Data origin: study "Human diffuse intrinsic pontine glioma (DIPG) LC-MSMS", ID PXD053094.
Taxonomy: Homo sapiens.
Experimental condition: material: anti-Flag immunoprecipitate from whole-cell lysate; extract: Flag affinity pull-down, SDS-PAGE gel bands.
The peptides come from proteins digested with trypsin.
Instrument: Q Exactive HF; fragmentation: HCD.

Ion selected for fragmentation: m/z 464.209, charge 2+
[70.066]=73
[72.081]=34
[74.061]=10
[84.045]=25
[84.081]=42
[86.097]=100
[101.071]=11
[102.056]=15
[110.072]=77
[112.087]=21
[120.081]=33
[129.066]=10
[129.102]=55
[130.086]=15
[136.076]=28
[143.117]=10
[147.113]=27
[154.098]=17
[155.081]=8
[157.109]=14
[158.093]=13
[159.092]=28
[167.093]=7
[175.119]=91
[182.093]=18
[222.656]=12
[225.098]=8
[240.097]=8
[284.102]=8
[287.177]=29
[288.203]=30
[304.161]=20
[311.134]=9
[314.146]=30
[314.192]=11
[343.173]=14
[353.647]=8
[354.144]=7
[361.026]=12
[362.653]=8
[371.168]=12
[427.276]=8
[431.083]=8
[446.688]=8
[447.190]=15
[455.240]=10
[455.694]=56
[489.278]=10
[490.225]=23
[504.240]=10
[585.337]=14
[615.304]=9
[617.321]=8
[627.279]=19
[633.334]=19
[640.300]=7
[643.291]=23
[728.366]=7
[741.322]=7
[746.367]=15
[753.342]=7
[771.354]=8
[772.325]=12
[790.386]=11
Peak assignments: imm. E-H2O at 84.05, imm. E at 102.06, imm. H at 110.07, imm. R-NH3 at 112.09, y1-H2O at 157.11, y1-NH3 at 158.09, imm. W at 159.09, y1 at 175.12, b2-NH3 at 284.10, y2 at 304.16, y5++ at 314.15, y6-NH3++ at 362.65, y6++ at 371.17, precursor-NH3++ at 455.69, y4 at 490.23, y5 at 627.28, y6 at 741.32
Assignment: WNHGEER
Estimated confidence: 98%
Elemental formula: C39H54N14O13
Calculated mass: 926.3995 Da
Intensity explained: 35%
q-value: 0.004
Specificity: one end was not made by the enzyme
Order not fixed by the main ion series: G4-E5